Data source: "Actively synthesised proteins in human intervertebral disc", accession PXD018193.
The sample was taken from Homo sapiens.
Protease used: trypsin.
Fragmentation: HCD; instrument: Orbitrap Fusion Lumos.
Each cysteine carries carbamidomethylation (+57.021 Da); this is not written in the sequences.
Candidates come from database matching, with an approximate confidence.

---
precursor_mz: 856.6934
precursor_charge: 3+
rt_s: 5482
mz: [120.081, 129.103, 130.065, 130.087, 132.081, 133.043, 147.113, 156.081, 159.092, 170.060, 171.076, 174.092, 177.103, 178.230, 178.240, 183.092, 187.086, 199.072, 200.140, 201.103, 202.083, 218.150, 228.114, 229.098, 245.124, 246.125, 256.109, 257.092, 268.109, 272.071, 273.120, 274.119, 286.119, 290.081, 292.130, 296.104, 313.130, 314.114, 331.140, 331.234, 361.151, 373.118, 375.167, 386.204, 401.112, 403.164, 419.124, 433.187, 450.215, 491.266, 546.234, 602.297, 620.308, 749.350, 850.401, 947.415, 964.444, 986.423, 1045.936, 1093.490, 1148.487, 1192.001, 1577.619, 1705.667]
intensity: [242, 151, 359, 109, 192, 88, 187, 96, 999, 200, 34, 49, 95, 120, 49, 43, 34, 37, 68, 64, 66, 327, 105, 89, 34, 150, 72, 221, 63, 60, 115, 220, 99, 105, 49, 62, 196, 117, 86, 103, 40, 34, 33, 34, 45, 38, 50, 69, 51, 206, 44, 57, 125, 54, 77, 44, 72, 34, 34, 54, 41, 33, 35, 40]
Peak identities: imm F at 120.081 | y1-H2O at 129.103 | y1-NH3 at 130.087 | imm C(cam) at 133.043 | y1 at 147.113 | imm W at 159.092 | y2-H2O at 200.140 | internal SGG at 202.083 | y2 at 218.150 | a2 at 246.125 | b2-H2O at 256.109 | internal EC-H2O at 272.071 | internal SGGA at 273.120 | b2 at 274.119 | internal EC at 290.081 | internal SGF at 292.130 | b3-H2O at 313.130 | b3 at 331.140 | y3 at 331.234 | internal ECE-H2O at 401.112 | internal IEC at 403.164 | internal ECE at 419.124 | y4 at 491.266 | y5-H2O at 602.297 | y5 at 620.308 | y6 at 749.350 | y7 at 850.401 | y8-NH3 at 947.415 | y8 at 964.444 | y19²⁺ at 1045.936 | y14 at 1705.667
Assignment: WSGFSGGAIECETAENTEECIAK with a sodium ion in place of a proton (+21.982 Da); the site is not settled
Certainty: 90%
Next best: nothing close
Species: Bos taurus